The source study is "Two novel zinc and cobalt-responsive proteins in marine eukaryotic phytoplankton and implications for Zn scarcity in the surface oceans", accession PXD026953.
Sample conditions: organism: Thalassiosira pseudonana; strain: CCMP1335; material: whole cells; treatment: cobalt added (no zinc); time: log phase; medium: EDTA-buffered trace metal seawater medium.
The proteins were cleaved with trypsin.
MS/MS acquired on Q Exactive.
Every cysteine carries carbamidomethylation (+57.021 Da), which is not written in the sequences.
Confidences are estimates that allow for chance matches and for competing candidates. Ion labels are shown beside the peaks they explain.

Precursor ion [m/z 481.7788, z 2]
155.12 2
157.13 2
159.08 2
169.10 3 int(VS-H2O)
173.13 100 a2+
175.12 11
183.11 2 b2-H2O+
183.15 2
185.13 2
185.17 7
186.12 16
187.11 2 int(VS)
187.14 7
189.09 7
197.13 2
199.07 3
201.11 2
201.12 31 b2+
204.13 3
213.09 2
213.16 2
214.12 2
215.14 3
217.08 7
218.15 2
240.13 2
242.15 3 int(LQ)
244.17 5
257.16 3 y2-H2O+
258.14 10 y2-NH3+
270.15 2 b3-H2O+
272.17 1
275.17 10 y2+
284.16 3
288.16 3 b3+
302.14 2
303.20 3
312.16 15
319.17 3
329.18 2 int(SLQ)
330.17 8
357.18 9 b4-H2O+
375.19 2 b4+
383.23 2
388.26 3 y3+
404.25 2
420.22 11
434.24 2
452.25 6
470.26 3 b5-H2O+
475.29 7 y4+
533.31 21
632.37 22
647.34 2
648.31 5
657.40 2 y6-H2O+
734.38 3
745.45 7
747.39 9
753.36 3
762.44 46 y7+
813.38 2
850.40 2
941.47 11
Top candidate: TVSSLSLQK (confidence 99%)
Formula: C41H75N11O15
Monoisotopic mass: 961.5444 Da
Error: -1.4 ppm
Share of listed intensity explained: 51%
Backbone bonds with an ion: 6 of 8